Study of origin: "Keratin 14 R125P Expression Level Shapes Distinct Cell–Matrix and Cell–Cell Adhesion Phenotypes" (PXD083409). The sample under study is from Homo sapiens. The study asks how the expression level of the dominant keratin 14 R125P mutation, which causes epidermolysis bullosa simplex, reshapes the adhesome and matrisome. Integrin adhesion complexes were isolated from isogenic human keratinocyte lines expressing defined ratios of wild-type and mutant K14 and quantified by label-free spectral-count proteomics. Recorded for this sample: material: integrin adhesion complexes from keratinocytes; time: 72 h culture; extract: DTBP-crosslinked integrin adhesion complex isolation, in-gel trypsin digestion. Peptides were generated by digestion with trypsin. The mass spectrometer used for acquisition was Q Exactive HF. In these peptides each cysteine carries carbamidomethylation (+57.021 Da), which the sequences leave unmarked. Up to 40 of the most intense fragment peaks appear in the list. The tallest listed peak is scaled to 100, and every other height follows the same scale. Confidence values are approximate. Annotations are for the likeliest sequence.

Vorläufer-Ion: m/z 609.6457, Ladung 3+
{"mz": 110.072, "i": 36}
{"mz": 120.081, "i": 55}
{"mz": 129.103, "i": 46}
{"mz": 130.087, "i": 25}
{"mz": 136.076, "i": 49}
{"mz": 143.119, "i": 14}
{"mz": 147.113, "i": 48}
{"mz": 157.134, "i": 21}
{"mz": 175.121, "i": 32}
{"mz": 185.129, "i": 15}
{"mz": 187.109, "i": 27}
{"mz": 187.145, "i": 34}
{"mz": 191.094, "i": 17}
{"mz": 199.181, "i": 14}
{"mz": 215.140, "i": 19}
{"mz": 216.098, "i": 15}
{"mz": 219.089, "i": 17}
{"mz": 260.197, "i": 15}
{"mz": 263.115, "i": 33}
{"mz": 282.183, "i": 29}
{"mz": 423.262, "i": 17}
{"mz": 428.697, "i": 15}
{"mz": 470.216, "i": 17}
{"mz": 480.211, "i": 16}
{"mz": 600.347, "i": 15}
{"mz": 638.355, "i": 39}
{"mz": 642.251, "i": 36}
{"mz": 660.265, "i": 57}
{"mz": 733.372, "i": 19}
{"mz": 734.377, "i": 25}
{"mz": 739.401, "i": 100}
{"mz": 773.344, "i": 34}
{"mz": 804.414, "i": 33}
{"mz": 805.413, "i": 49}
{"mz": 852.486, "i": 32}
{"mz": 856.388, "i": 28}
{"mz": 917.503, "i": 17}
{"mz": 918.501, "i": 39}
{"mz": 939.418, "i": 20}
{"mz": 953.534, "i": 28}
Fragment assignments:
| m/z | ion |
|---|---|
| 147.113 | y1 +K |
| 260.197 | y2 +I |
| 423.262 | y3 +Y |
| 638.355 | y5 +SQ |
| 739.401 | y6 +T |
| 852.486 | y7 +L |
| 953.534 | y8 +T |
| 660.265 | b5 |
| 773.344 | b6 +L |
| 129.103 | y1-H2O |
| 130.087 | y1-NH3 |
| 263.115 | b2-H2O |
| 642.251 | b5-H2O |
| 856.388 | b7-H2O |
| 428.697 | b7-H2O 2+ |
| 187.145 | internal-LT-CO |
| 215.140 | internal-LT |
| 216.098 | internal-SQ |
| 480.211 | internal-TSQY |
| 110.072 | imm. H |
| 136.076 | imm. Y |
Best candidate: [Acetyl]-THYSELTTLTSQYIK
P(correct): 0.90
Modified residues: acetylation on the N-terminus | Chemical formula: C82H127N19O28 | Calculated mass: 1825.9098 Da | Intensity explained: 60% | Protein match: Plectin (PLEC, Q15149) | Protein positions: 1458-1472 | Organism: Homo sapiens | Precursor neutral mass: 1825.915 Da